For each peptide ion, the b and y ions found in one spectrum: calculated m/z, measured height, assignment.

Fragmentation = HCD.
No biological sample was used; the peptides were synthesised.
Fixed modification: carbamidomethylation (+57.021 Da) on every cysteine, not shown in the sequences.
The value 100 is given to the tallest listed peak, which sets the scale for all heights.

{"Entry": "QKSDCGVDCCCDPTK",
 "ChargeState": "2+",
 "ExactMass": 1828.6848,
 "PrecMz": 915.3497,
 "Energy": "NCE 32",
 "MZ": [147.113,248.160,345.213,459.220,460.240,620.271,851.320,940.332,1055.359,1211.449,1371.480,1486.507,1573.539],
 "height": [10,6,100,7,7,10,21,52,50,34,8,9,23],
 "ann": ["y1","y2","y3","b4","y4","y5","y14++","y7","y8","y10","y11","y12","y13"]}

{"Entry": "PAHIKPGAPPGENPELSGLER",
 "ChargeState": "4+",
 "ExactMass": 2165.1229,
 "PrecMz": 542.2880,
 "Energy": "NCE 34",
 "MZ": [169.097,175.119,281.153,290.505,304.162,306.156,337.695,384.877,386.727,417.246,419.240,422.891,435.253,450.743,455.242,474.267,483.780,512.290,535.951,547.335,561.299,576.812,633.833,649.323,674.383,746.881,772.446,803.423,803.426,869.499,900.479,1152.616,1266.659],
 "height": [10,19,2,4,6,20,2,2,5,6,16,2,15,24,3,36,6,21,2,4,100,43,94,4,84,13,21,16,16,4,9,2,2],
 "ann": ["b2","y1","y5++","b9+++","y2","b3","y6++","b12+++","b8++","y3","b4","b13+++","b9++","y8++","b14+++","y4","b10++","b11++","b16+++","b5","y5","b12++","b13++","y12++","y6","b15++","b8","b16++","y7","b9","y8","b12","b13"]}

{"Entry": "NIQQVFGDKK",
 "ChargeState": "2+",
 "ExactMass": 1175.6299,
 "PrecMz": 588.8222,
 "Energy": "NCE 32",
 "MZ": [147.113,228.134,275.208,356.193,447.256,475.259,484.251,531.801,583.320,594.325,693.393,821.452,949.510,1030.532],
 "height": [93,58,64,38,23,22,13,20,20,70,44,53,100,15],
 "ann": ["y1","b2","y2","b3","y4","y8++","b4","y9++","b5","y5","y6","y7","y8","b9"]}

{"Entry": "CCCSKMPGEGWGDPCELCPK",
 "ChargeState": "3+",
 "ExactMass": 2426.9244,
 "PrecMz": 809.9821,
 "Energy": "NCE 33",
 "MZ": [147.113,244.166,321.069,404.196,452.207,481.099,517.280,646.323,696.226,806.354,827.267,903.406,1018.433,1075.455,1167.405],
 "height": [18,42,25,28,46,16,5,5,7,23,24,100,7,39,7],
 "ann": ["y1","y2","b2","y3","y7++","b3","y4","y5","b5","y6","b6","y7","y8","y9","b10"]}

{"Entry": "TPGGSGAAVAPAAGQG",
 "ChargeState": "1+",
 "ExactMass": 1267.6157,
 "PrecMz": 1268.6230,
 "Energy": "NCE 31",
 "MZ": [199.108,204.098,332.156,400.183,403.194,500.246,528.241,571.283,599.278,670.352,698.347,741.389,769.384,866.437,937.474,1008.511,1065.532,1167.575,1193.591],
 "height": [2,2,8,3,2,100,12,56,28,13,39,7,39,3,8,7,3,3,3],
 "ann": ["b2","y2","y4","b5","y5","y6","b7","y7","b8","y8","b9","y9","b10","b11","b12","b13","b14","y15","b15"]}

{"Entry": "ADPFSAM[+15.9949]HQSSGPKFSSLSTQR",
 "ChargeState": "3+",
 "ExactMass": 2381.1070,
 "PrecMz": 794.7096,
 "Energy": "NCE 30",
 "MZ": [175.119,187.071,284.124,491.257,518.225,575.814,604.325,604.341,647.841,691.357,691.373,755.386,778.405,823.916,897.434,925.474,932.952,976.468,1050.002,1098.529,1150.621,1207.643,1381.707],
 "height": [22,29,26,17,6,12,20,20,11,42,42,27,52,53,36,53,37,100,44,32,10,13,21],
 "ann": ["y1","b2","b3","y4","b5","y10++","y11++","y5","y12++","y13++","y6","y14++","y7","y15++","y16++","y8","y17++","y18++","y19++","y20++","y10","y11","y13"]}

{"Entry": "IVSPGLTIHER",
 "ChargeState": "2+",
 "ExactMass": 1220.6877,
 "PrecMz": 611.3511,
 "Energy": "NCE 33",
 "MZ": [175.119,213.160,300.192,304.162,384.722,413.233,441.220,461.759,505.275,554.305,554.809,655.352,768.436,825.458,922.510,1009.543,1108.611],
 "height": [15,44,12,6,3,13,15,100,68,15,2,42,11,35,58,68,4],
 "ann": ["y1","b2","b3","y2","y6++","y7++","y3","y8++","y9++","y4","y10++","y5","y6","y7","y8","y9","y10"]}

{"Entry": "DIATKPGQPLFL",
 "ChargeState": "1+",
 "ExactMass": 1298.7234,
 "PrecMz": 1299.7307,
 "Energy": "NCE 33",
 "MZ": [229.118,279.170,300.155,392.254,401.203,489.307,529.298,617.366,626.351,683.372,771.440,811.431,899.535,908.484,1000.583,1021.568,1071.620,1168.636,1184.704],
 "height": [23,17,33,2,29,67,8,4,9,2,100,23,19,1,7,4,6,4,4],
 "ann": ["b2","y2","b3","y3","b4","y4","b5","y5","b6","b7","y7","b8","y8","b9","y9","b10","y10","b11","y11"]}

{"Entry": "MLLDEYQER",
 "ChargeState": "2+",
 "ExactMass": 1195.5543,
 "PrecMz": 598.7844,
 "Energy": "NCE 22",
 "MZ": [175.119,245.132,304.162,358.216,432.220,473.243,476.722,533.264,595.283,602.285,724.326,765.349,839.353,893.407,952.437,1022.450,1065.521],
 "height": [2,66,3,14,7,6,20,10,16,4,16,2,56,1,100,1,12],
 "ann": ["y1","b2","y2","b3","y3","b4","y7++","y8++","y4","b5","y5","b6","y6","b7","y7","b8","y8"]}

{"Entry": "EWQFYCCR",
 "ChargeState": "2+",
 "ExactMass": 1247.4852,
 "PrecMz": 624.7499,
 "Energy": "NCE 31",
 "MZ": [175.119,316.129,329.625,335.150,403.160,444.188,467.189,495.180,560.229,591.256,658.244,754.320,805.312,933.371],
 "height": [11,8,4,15,1,6,1,51,1,1,75,1,100,60],
 "ann": ["y1","b2","y4++","y2","y5++","b3","y6++","y3","y7++","b4","y4","b5","y5","y6"]}